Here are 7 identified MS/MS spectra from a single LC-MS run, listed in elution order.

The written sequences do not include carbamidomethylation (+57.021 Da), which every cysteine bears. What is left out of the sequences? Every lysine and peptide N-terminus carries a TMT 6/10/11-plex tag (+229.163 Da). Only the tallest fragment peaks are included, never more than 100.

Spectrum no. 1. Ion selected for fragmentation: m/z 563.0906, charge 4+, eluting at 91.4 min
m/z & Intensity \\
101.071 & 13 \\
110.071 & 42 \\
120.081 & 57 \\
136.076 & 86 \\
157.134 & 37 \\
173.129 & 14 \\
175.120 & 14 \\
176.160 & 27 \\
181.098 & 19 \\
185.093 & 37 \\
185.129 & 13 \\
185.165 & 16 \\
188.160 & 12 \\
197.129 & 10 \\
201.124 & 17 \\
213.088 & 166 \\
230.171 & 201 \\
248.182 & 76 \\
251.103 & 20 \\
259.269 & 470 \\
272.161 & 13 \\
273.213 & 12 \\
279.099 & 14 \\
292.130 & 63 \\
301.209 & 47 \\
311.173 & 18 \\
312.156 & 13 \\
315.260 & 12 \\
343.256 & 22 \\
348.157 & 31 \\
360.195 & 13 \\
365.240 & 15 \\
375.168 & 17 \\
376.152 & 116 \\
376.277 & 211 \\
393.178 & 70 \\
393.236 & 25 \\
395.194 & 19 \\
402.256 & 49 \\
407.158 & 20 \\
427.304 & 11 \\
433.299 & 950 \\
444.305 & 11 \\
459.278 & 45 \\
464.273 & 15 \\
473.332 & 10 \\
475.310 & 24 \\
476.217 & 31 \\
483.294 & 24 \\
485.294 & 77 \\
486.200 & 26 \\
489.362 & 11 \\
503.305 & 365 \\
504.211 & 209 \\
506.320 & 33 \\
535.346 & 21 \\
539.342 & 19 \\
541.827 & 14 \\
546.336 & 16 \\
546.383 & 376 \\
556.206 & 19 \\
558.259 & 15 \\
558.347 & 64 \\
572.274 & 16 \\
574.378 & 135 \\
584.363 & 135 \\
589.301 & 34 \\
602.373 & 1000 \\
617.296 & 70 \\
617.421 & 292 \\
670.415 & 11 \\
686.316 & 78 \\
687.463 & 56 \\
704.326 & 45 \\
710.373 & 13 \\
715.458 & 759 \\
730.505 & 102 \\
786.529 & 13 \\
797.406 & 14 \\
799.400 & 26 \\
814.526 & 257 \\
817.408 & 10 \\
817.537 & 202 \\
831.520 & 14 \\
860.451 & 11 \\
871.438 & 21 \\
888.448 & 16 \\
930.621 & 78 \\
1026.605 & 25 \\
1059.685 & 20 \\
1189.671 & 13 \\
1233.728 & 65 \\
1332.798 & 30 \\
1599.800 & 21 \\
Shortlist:
  ATTVIVPDYQLSLAIGK with an M+2 precursor 98%
Calculated monoisotopic mass: 2246.3292 Da; Source protein: Transcription termination/antitermination protein NusA (nusA, P32727); Position in protein: 303-319; Order not shown by the fragments: P7-D8
Peaks accounted for: {"y1": 376.277, "y2": 433.299, "y3": 546.383, "y4": 617.421, "y5": 730.505, "y6": 817.537, "y7": 930.621, "b1": 301.209, "b2": 402.256, "b3": 503.305, "b4": 602.373, "b5": 715.458, "b6": 814.526, "b8": 1026.605, "b9": 1189.671, "b3-18": 485.294, "b4-18": 584.363, "a1": 273.213, "a3": 475.310, "a4": 574.378, "a5": 687.463, "a6": 786.529, "LA-28 internal": 157.134, "TV-28 internal": 173.129, "PD-28 internal": 185.093, "LA internal": 185.129, "VP internal": 197.129, "TV internal": 201.124, "PD internal": 213.088, "DY-28 internal": 251.103, "SLA internal": 272.161, "DY internal": 279.099, "YQ internal": 292.130, "VPD internal": 312.156, "PDY internal": 376.152, "DYQ internal": 407.158, "PDYQ internal": 504.211, "PDYQL internal": 617.296, "PDYQLS internal": 704.326, "immonium Q": 101.071, "immonium Y": 136.076, "whole tag": 230.171}

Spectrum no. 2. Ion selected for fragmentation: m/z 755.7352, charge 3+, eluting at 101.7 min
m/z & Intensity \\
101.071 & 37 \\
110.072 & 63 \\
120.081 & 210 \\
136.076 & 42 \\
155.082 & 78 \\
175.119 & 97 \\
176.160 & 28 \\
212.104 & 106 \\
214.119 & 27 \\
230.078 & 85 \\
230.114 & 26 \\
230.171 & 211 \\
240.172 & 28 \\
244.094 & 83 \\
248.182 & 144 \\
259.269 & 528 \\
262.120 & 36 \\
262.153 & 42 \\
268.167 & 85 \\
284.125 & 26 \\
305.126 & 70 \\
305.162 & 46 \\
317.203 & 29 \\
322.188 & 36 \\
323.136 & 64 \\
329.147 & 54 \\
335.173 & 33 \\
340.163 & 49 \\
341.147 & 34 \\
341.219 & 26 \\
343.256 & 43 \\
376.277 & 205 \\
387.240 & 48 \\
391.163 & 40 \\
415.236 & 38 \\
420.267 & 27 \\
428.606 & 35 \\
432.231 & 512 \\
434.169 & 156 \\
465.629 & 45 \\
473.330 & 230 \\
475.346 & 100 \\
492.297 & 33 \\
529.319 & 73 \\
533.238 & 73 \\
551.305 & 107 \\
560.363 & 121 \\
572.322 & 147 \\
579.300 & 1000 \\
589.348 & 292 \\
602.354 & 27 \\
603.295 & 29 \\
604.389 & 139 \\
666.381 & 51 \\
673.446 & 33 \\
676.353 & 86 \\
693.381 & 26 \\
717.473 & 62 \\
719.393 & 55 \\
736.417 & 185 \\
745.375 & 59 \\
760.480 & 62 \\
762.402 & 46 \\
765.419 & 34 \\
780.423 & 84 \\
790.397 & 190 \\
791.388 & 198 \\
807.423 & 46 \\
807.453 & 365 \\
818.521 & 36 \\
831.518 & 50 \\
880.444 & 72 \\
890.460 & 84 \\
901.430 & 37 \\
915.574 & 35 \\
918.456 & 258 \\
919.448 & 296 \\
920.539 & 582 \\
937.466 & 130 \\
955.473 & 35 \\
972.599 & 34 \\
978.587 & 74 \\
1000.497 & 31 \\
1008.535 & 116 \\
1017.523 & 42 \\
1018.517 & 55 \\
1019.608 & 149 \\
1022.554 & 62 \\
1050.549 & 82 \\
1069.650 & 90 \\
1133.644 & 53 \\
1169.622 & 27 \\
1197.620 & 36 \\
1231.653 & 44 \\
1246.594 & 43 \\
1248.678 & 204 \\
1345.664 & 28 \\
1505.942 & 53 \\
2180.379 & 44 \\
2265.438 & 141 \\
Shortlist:
  SDFPNQVN[+0.9840]NVLAFPGIFR 85%
  SDFPNQVNN[+0.9840]VLAFPGIFR 10%
Calculated monoisotopic mass: 2264.1793 Da; Source protein: Bifunctional malic/malolactic enzyme (ytsJ, O34962); Position in protein: 309-326; Order not shown by the fragments: G15-I16
Peaks accounted for (best match): {"y1": 175.119, "y2": 322.188, "y4": 492.297, "y5": 589.348, "y6": 736.417, "y7": 807.453, "y8": 920.539, "y9": 1019.608, "y10": 1133.644, "y11": 1248.678, "b1": 317.203, "b2": 432.231, "b3": 579.300, "b4": 676.353, "b5": 790.397, "b6": 918.456, "b7": 1017.523, "b9": 1246.594, "b10": 1345.664, "y2-17": 305.162, "y5-17": 572.322, "y6-17": 719.393, "y11-17": 1231.653, "b6-17": 901.430, "b7-17": 1000.497, "a3": 551.305, "a5": 762.402, "a6": 890.460, "PG internal": 155.082, "PN internal": 212.104, "NV internal": 214.119, "N[+0.9840]N internal": 230.078, "PGI internal": 268.167, "VN[+0.9840]N internal": 329.147, "PNQ internal": 340.163, "FPGI internal": 415.236, "immonium Q": 101.071, "immonium F": 120.081, "whole tag": 230.171}

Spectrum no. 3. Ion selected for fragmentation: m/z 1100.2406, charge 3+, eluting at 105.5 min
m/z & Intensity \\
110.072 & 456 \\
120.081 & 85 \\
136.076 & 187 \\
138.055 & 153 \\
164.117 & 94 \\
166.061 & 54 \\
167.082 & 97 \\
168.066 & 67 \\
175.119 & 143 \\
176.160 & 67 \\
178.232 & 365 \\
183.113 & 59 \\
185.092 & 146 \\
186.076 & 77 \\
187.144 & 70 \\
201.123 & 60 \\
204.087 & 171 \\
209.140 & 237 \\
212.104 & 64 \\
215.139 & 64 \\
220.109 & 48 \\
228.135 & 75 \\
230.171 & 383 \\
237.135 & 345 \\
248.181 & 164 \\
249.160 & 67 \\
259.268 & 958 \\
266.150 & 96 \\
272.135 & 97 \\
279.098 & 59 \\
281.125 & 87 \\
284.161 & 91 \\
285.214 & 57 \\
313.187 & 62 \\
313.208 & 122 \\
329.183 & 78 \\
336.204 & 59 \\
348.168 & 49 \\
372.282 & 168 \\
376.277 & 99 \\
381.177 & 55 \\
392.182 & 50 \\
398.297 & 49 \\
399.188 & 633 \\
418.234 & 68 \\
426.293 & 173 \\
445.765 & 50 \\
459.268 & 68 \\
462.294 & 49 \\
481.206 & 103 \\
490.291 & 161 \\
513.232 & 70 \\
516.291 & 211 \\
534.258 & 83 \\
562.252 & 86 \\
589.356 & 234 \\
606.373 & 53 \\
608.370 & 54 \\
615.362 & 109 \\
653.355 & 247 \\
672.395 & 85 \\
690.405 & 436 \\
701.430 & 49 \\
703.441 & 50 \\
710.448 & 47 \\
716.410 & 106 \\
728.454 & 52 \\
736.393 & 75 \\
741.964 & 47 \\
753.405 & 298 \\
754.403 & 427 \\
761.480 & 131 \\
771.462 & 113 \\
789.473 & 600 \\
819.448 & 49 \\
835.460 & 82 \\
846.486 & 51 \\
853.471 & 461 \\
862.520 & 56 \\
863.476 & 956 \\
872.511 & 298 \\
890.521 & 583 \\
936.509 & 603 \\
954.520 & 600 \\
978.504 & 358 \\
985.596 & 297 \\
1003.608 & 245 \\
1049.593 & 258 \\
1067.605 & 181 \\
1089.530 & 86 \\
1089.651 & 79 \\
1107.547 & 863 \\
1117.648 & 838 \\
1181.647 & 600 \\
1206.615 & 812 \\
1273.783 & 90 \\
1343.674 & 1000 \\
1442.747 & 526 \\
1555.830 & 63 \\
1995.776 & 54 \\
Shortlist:
  M[+15.9949]IYTVTLNPSVDYIVHVEDFTVGGLNR with an M+1 precursor 99%
Calculated monoisotopic mass: 3296.6954 Da; Source protein: 1-phosphofructokinase (fruK, O31714); Position in protein: 1-27; Order not shown by the fragments: M1-I2, P9-Y13, G24-N26
Peaks accounted for: {"y1": 175.119, "y4": 459.268, "y5": 516.291, "y6": 615.362, "y7": 716.410, "y8": 863.476, "y9": 978.504, "y10": 1107.547, "y11": 1206.615, "y12": 1343.674, "y13": 1442.747, "y14": 1555.830, "b2": 490.291, "b3": 653.355, "b4": 754.403, "b5": 853.471, "b6": 954.520, "b7": 1067.605, "b8": 1181.647, "y2-17": 272.135, "y10-18": 1089.530, "b2-64": 426.293, "b3-64": 589.356, "b4-64": 690.405, "b4-18": 736.393, "b5-64": 789.473, "b5-18": 835.460, "b6-64": 890.521, "b6-18": 936.509, "b7-64": 1003.608, "b7-18": 1049.593, "b8-64": 1117.648, "a2": 462.294, "PS-18 internal": 167.082, "TV-18 internal": 183.113, "PS internal": 185.092, "TL-28 internal": 187.144, "TV internal": 201.123, "VH-28 internal": 209.140, "NP internal": 212.104, "TL internal": 215.139, "LN internal": 228.135, "VH internal": 237.135, "PSV-18 internal": 266.150, "DY internal": 279.098, "PSV internal": 284.161, "TLN internal": 329.183, "VHV internal": 336.204, "DYI internal": 392.182, "PSVD internal": 399.188, "HVED internal": 481.206, "PSVDY internal": 562.252, "immonium H": 110.072, "immonium F": 120.081, "immonium Y": 136.076, "whole tag": 230.171}

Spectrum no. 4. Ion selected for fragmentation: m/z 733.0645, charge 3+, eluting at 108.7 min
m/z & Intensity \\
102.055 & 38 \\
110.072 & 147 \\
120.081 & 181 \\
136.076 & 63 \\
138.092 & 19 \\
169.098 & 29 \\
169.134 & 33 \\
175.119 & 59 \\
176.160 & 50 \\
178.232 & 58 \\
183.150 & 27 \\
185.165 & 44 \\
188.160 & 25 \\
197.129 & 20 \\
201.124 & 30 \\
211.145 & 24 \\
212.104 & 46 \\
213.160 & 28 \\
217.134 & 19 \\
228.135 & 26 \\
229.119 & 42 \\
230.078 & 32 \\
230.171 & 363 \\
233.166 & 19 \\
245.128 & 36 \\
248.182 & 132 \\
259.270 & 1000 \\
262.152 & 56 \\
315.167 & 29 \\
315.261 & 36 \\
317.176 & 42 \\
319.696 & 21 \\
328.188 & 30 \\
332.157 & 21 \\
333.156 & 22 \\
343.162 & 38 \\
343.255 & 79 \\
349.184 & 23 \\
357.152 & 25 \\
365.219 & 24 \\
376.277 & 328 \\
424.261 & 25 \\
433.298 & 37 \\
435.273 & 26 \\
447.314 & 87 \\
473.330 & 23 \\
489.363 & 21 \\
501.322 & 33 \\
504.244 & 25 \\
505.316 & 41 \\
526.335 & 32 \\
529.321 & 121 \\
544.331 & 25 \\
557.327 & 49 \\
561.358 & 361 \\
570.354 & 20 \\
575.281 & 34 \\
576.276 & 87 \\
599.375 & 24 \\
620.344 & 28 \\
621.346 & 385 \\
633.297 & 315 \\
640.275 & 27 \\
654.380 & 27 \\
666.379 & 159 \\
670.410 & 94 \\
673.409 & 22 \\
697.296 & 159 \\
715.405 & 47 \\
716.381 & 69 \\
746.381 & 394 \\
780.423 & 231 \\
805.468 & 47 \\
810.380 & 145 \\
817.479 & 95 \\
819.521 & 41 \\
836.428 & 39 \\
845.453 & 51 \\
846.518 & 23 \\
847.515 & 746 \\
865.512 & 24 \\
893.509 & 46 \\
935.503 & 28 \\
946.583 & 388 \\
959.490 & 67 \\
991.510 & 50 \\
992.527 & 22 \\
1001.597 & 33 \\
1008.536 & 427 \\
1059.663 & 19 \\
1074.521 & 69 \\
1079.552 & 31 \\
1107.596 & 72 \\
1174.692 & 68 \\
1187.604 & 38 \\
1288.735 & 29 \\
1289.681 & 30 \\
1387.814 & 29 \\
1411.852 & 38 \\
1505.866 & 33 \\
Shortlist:
  IYDLIVLN[+0.9840]NVLGGSM[+15.9949]SSR 95%
Calculated monoisotopic mass: 2196.1663 Da; Source protein: Uncharacterized zinc protease YmxG (ymxG, Q04805); Position in protein: 251-268; Order not shown by the fragments: Y2-D3, G13-M15
Peaks accounted for: {"y1": 175.119, "y2": 262.152, "y3": 349.184, "y6": 640.275, "y7": 697.296, "y8": 810.380, "b1": 343.255, "b3": 621.346, "b5": 847.515, "b6": 946.583, "b7": 1059.663, "b8": 1174.692, "b9": 1288.735, "b10": 1387.814, "y2-17": 245.128, "y3-17": 332.157, "y6-64": 576.276, "y7-64": 633.297, "y8-64": 746.381, "y9-64": 845.453, "y10-64": 959.490, "y11-64": 1074.521, "y12-64": 1187.604, "a1": 315.261, "a5": 819.521, "LGG internal": 228.135, "LGGS internal": 315.167, "VLN[+0.9840] internal": 328.188, "LN[+0.9840]N internal": 343.162, "immonium Y": 136.076, "whole tag": 230.171}

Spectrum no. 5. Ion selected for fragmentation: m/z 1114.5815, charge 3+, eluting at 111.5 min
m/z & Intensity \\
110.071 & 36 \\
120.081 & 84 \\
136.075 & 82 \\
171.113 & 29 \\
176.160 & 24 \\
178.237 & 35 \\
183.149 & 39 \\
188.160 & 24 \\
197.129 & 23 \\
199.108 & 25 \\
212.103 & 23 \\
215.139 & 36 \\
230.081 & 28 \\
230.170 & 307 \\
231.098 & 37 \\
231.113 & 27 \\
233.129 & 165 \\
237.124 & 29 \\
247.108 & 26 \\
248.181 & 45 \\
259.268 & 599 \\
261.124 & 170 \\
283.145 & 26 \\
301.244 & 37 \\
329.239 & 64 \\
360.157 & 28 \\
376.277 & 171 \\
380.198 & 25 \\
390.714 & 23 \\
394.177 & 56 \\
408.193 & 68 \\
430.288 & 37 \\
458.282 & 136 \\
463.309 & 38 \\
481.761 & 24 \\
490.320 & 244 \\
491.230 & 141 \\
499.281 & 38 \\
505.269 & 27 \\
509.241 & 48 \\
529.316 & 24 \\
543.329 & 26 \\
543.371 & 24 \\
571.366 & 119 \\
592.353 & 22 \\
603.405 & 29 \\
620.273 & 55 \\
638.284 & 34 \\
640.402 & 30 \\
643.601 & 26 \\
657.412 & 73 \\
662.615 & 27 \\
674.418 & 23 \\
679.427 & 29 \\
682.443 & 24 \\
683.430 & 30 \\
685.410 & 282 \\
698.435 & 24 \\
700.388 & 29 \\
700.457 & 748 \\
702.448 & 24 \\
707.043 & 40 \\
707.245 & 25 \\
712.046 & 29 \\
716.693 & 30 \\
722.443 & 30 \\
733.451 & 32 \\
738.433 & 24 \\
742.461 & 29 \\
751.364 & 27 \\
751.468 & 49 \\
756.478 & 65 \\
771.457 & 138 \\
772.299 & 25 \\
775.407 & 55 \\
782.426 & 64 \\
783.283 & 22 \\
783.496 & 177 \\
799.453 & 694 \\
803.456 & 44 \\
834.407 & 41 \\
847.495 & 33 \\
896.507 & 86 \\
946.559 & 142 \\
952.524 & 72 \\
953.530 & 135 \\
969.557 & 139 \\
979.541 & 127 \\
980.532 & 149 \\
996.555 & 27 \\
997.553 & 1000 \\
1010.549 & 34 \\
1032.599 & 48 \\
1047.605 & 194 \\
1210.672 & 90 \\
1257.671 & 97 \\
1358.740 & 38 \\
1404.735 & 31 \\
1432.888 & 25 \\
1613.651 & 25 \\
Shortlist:
  VELNNPTPYFTELTAFYTYM[+15.9949]PINK with an M+1 precursor 99%
Calculated monoisotopic mass: 3339.7143 Da; Source protein: Oligopeptide ABC transporter periplasmic oligopeptide-binding protein OppA (oppA, A0A165B611); Position in protein: 172-195; Order not shown by the fragments: P8-Y9, T11-T18
Peaks accounted for: {"y1": 376.277, "y2": 490.320, "y3": 603.405, "y4": 700.457, "y5": 847.495, "y6": 1010.549, "b1": 329.239, "b2": 458.282, "b3": 571.366, "b4": 685.410, "b5": 799.453, "b6": 896.507, "b7": 997.553, "b9": 1257.671, "b10": 1404.735, "y4-18": 682.443, "y4-17": 683.430, "y5-64": 783.496, "y6-64": 946.559, "y7-64": 1047.605, "y8-64": 1210.672, "b5-17": 782.426, "b7-18": 979.541, "b7-17": 980.532, "a1": 301.244, "a2": 430.288, "a3": 543.371, "a4": 657.412, "a5": 771.457, "a7": 969.557, "PT-28 internal": 171.113, "LT-18 internal": 197.129, "PT internal": 199.108, "NP internal": 212.103, "LT internal": 215.139, "TE internal": 231.098, "PY-28 internal": 233.129, "PY internal": 261.124, "PYF internal": 408.193, "TPYF internal": 509.241, "PYFTE internal": 638.284, "PYFTEL internal": 751.364, "immonium F": 120.081, "immonium Y": 136.075, "whole tag": 230.170}

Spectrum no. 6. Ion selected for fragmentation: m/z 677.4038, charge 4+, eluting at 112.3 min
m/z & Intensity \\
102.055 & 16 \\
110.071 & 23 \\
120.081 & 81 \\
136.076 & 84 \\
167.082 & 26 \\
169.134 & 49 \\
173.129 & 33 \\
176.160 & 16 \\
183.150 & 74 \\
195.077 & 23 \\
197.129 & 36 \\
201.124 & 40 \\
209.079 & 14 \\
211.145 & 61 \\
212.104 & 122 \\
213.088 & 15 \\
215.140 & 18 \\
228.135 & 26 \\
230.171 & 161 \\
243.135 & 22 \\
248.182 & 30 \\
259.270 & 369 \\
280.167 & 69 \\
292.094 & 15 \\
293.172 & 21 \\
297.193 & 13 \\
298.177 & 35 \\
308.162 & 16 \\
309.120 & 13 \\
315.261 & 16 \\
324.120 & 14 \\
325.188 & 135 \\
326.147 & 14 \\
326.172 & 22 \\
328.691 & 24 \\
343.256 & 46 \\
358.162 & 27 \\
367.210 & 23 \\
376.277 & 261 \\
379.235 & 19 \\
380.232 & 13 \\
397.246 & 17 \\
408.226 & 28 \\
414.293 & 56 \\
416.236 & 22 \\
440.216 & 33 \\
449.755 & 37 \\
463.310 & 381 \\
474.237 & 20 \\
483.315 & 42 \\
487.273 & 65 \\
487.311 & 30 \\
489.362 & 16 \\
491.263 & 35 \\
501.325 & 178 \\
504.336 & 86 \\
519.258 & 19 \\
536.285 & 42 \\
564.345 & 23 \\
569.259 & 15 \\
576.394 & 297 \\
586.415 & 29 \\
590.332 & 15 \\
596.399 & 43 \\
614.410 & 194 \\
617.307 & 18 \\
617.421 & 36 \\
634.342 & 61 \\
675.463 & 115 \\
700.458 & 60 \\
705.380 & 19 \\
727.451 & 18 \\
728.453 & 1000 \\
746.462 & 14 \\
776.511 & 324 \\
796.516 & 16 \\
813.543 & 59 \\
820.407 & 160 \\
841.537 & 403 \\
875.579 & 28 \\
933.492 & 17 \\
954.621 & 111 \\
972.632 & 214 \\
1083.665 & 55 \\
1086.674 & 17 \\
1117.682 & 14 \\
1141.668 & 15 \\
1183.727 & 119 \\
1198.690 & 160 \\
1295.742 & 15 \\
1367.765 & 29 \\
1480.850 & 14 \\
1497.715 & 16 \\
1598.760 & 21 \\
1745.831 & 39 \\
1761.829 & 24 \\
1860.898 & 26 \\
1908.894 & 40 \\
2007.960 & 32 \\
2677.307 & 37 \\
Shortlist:
  LASLNILEDPLNPNPVTVLSK with an M+1 precursor 98%
Calculated monoisotopic mass: 2704.5781 Da; Source protein: Putative adenine deaminase YerA (yerA, O34909); Position in protein: 338-358; Order not shown by the fragments: L11-N12
Peaks accounted for: {"y1": 376.277, "y2": 463.310, "y3": 576.394, "y4": 675.463, "y5": 776.511, "y6": 875.579, "y7": 972.632, "y8": 1086.674, "y9": 1183.727, "b1": 343.256, "b2": 414.293, "b3": 501.325, "b4": 614.410, "b5": 728.453, "b6": 841.537, "b7": 954.621, "b8": 1083.665, "b9": 1198.690, "b10": 1295.742, "b3-18": 483.315, "b4-18": 596.399, "a1": 315.261, "a4": 586.415, "a5": 700.458, "a6": 813.543, "PV-28 internal": 169.134, "SL-28 internal": 173.129, "PL-28 internal": 183.150, "PV internal": 197.129, "SL internal": 201.124, "PL internal": 211.145, "NP internal": 212.104, "DP internal": 213.088, "LE-28 internal": 215.140, "LN internal": 228.135, "LE internal": 243.135, "PVT-18 internal": 280.167, "PVT internal": 298.177, "PLN internal": 325.188, "NPN internal": 326.147, "DPL internal": 326.172, "LED internal": 358.162, "PVTV internal": 397.246, "PNPV internal": 408.226, "DPLN internal": 440.216, "PLNPN internal": 536.285, "immonium E": 102.055, "whole tag": 230.171}

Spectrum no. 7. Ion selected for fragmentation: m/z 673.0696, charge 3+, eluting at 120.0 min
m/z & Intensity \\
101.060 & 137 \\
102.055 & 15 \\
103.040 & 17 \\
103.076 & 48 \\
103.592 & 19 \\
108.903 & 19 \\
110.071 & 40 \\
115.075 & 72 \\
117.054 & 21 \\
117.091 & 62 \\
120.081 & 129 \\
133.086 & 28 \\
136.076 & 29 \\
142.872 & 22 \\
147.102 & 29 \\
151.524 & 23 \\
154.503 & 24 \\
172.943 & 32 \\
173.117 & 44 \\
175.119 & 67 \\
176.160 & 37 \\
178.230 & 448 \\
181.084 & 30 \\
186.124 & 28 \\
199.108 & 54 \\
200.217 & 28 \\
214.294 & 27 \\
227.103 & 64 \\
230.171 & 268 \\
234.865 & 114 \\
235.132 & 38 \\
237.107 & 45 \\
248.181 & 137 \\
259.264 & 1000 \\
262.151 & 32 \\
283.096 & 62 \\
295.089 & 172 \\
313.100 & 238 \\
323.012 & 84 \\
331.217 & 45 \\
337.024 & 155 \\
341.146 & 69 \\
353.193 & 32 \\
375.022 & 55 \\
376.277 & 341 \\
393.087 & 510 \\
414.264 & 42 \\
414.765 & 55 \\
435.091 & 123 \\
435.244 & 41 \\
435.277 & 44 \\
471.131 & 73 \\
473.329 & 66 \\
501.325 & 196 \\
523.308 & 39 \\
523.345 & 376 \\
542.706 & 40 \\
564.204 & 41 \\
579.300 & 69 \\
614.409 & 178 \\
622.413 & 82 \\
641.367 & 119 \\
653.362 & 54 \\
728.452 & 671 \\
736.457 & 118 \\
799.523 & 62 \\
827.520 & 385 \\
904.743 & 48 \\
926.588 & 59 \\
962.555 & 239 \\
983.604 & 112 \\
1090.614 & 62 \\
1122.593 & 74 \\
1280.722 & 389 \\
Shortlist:
  TLGINVVGAPENVFK with an M+1 precursor 99%
Calculated monoisotopic mass: 2015.1821 Da; Source protein: Iron(3+)-hydroxamate-binding protein FhuD (fhuD, P37580); Position in protein: 74-88; Order not shown by the fragments: L2-G3, P10-E11
Peaks accounted for: {"y1": 376.277, "y2": 523.345, "y3": 622.413, "y4": 736.457, "y6": 962.555, "y8": 1090.614, "b1": 331.217, "b3": 501.325, "b4": 614.409, "b5": 728.452, "b6": 827.520, "b7": 926.588, "b8": 983.604, "a3": 473.329, "a6": 799.523, "PEN internal": 341.146, "immonium E": 102.055, "immonium F": 120.081, "whole tag": 230.171}

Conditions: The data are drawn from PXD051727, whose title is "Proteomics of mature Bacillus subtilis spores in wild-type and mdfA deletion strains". Sample: Bacillus subtilis PY79. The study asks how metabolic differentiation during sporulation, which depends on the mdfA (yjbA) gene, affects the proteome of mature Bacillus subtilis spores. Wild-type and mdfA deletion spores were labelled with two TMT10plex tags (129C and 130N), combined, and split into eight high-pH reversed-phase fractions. The sample: strain: PY79; material: mature spores; extract: high pH reversed-phase peptide fraction; fraction: 6. enzyme=trypsin. Instrument | Orbitrap Fusion.